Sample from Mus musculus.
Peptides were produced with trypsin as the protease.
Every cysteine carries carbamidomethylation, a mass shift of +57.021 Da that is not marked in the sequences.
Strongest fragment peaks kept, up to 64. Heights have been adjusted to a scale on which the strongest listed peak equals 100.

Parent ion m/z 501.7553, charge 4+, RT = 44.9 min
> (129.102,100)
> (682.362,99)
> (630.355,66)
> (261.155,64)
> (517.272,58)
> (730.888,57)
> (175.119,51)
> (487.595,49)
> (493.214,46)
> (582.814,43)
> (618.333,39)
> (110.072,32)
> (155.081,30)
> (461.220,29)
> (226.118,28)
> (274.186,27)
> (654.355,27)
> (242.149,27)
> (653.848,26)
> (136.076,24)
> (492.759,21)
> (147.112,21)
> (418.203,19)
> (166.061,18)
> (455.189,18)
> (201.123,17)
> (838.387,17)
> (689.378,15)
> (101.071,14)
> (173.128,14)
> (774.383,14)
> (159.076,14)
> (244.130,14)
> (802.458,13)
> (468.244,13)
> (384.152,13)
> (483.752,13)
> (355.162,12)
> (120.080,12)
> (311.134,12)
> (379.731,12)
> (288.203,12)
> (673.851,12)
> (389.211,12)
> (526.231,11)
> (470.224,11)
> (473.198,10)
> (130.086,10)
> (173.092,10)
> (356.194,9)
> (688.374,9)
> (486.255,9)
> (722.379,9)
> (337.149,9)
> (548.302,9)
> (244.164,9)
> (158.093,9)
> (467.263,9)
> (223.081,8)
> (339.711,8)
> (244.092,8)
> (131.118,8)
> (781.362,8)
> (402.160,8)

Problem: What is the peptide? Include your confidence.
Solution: TGGDAAAPGAAGTQAELPHRR [99%]

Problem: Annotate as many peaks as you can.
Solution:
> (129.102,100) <n/a>
> (682.362,99) <y(13)++>
> (630.355,66) <n/a>
> (261.155,64) <n/a>
> (517.272,58) <n/a>
> (730.888,57) <y(14)++>
> (175.119,51) <y(1)>
> (487.595,49) <y(14)+++>
> (493.214,46) <n/a>
> (582.814,43) <y(10)++>
> (618.333,39) <y(11)++>
> (110.072,32) <immonium H>
> (155.081,30) <n/a>
> (461.220,29) <n/a>
> (226.118,28) <int. APG>
> (274.186,27) <n/a>
> (654.355,27) <y(12)++ 13C>
> (242.149,27) <n/a>
> (653.848,26) <y(12)++>
> (136.076,24) <n/a>
> (492.759,21) <n/a>
> (147.112,21) <n/a>
> (418.203,19) <n/a>
> (166.061,18) <n/a>
> (455.189,18) <b(6)-H2O>
> (201.123,17) <n/a>
> (838.387,17) <n/a>
> (689.378,15) <n/a>
> (101.071,14) <immonium Q>
> (173.128,14) <n/a>
> (774.383,14) <n/a>
> (159.076,14) <b(2)>
> (244.130,14) <n/a>
> (802.458,13) <n/a>
> (468.244,13) <n/a>
> (384.152,13) <b(5)-H2O>
> (483.752,13) <n/a>
> (355.162,12) <n/a>
> (120.080,12) <n/a>
> (311.134,12) <n/a>
> (379.731,12) <n/a>
> (288.203,12) <n/a>
> (673.851,12) <y(13)-NH3++>
> (389.211,12) <n/a>
> (526.231,11) <n/a>
> (470.224,11) <n/a>
> (473.198,10) <b(6)>
> (130.086,10) <n/a>
> (173.092,10) <n/a>
> (356.194,9) <n/a>
> (688.374,9) <n/a>
> (486.255,9) <n/a>
> (722.379,9) <y(14)-NH3++>
> (337.149,9) <n/a>
> (548.302,9) <y(4)-NH3>
> (244.164,9) <n/a>
> (158.093,9) <y(1)-NH3>
> (467.263,9) <n/a>
> (223.081,8) <n/a>
> (339.711,8) <y(5)++>
> (244.092,8) <int. GDA>
> (131.118,8) <n/a>
> (781.362,8) <n/a>
> (402.160,8) <b(5)>

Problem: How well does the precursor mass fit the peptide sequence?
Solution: Error in ppm: -0.6 (calculated m/z 501.7556).

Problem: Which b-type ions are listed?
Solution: b2, b5 and b6.